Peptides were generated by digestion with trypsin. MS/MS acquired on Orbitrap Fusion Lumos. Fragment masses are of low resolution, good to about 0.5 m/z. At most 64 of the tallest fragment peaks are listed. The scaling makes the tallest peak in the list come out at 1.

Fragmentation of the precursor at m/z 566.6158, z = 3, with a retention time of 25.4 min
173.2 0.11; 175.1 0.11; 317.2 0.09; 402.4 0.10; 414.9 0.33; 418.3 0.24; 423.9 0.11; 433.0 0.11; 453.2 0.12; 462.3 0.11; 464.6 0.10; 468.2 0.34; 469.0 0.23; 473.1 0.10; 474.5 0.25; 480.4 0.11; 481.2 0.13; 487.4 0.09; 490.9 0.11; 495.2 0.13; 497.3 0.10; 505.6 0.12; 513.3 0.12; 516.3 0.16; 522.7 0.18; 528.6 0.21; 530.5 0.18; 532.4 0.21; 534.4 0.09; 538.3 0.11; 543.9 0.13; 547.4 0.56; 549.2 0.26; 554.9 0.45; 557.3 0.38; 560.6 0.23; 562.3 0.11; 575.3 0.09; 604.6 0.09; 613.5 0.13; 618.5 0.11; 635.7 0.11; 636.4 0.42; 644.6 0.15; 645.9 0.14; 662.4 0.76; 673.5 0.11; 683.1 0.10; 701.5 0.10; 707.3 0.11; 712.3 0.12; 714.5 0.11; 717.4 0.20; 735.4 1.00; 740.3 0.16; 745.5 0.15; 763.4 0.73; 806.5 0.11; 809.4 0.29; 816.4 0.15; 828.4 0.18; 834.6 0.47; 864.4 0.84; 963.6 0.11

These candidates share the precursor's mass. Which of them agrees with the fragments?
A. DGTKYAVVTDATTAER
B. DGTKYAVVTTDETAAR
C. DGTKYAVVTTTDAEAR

DGTKYAVVTTDETAAR, labeled B.

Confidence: 0.99
Labelled peaks: 175.1 [y1] | 317.2 [y3] | 418.3 [y4] | 547.4 [y5] | 662.4 [y6] | 763.4 [y7] | 864.4 [y8] | 433.0 [y8 2+] | 963.6 [y9] | 173.2 [b2] | 636.4 [b6] | 735.4 [b7] | 834.6 [b8] | 468.2 [b9 2+] | 717.4 [b7-H2O]